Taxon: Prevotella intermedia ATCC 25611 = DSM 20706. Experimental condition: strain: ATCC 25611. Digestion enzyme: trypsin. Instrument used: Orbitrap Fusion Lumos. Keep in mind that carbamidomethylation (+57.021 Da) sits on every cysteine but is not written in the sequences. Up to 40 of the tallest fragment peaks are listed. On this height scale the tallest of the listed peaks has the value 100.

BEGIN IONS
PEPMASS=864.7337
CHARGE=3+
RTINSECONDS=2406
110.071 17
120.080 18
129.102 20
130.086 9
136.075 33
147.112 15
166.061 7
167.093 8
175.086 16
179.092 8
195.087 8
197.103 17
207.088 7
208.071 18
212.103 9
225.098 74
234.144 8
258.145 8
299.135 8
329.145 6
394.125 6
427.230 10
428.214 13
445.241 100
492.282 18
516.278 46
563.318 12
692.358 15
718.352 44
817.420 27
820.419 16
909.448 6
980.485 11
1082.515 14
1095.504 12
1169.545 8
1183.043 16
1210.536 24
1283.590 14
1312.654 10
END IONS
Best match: KTYVAEQFDSNVDDYVW[Oxidation]APNSK - fairly confident
Modified residues: oxidation on W17
Calculated mass: 2591.1816 Da
Precursor error: -0.9 ppm
Ion assignments:
120.080  F immonium
129.102  y1-H2O
130.086  y1-NH3
136.075  Y immonium
147.112  y1
212.103  internal PN
234.144  y2
299.135  internal PNS
329.145  internal AEQ
394.125  internal DDY
427.230  y4-H2O
428.214  y4-NH3
445.241  y4
492.282  b4
516.278  y5
563.318  b5
692.358  b6
718.352  y6
817.420  y7
820.419  b7
980.485  y8
1082.515  b9
1095.504  y9
1169.545  b10
1210.536  y10
1283.590  b11